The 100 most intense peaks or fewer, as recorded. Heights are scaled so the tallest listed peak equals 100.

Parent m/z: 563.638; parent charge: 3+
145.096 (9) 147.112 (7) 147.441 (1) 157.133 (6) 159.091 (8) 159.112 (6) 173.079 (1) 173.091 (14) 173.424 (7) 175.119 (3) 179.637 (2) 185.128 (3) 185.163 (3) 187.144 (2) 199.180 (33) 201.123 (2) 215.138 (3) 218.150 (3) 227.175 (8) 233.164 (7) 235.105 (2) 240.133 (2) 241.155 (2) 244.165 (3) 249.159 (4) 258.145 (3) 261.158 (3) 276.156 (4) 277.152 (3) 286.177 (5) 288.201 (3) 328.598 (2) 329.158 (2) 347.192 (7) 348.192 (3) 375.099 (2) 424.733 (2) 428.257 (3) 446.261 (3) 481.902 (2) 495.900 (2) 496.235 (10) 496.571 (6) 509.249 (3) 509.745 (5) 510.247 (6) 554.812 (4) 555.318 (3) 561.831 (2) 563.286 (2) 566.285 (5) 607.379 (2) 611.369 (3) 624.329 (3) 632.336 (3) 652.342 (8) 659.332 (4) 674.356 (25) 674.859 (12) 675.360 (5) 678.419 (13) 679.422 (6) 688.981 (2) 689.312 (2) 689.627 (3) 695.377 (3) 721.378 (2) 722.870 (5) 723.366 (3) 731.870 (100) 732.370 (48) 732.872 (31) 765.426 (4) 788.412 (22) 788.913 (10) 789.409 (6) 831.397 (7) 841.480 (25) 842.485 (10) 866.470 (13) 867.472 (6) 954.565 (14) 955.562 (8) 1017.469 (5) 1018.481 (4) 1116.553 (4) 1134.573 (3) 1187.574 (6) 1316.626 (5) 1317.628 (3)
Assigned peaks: [(147.112, "y1 +K"), (276.156, "y2 +E"), (347.192, "y3 +A"), (446.261, "y4 +V"), (632.336, "y5 +W"), (1134.573, "y9"), (674.356, "y11(2+) +GR"), (731.870, "y12(2+) +D"), (788.412, "y13(2+) +I"), (227.175, "b2 +LI"), (258.145, "y2-H2O"), (722.870, "y12-H2O(2+)"), (199.180, "a2"), (249.159, "internal LY-CO"), (277.152, "internal LY"), (329.158, "internal DGR"), (159.091, "immonium W"), (348.192, "y3 isotope"), (674.859, "y11(2+) isotope"), (675.360, "y11(2+) 2nd isotope"), (723.366, "y12-H2O(2+) isotope"), (732.370, "y12(2+) isotope"), (732.872, "y12(2+) 2nd isotope"), (788.913, "y13(2+) isotope"), (789.409, "y13(2+) 2nd isotope")]
Top candidate: LIDGRPLYEWVAEK
Match confidence: 0.99
Mods: none
Theoretical neutral mass: 1687.8934 Da
Intensity explained: 53%
Bonds covered: 9 of 13
Organism: Enterocloster hominis
Stretches of unproven order: G4-R5, P6-E9
Probable second peptide in the scan: TALYAYLIAK (2+, m/z 563.83): b2 173.091, y2 218.150, b3 286.177, y5 607.379, y6 678.419, y7 841.480, y8 954.565

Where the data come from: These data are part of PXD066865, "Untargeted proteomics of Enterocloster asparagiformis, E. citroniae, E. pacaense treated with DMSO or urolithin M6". The proteins were cleaved with trypsin. MS/MS acquired on Orbitrap Fusion.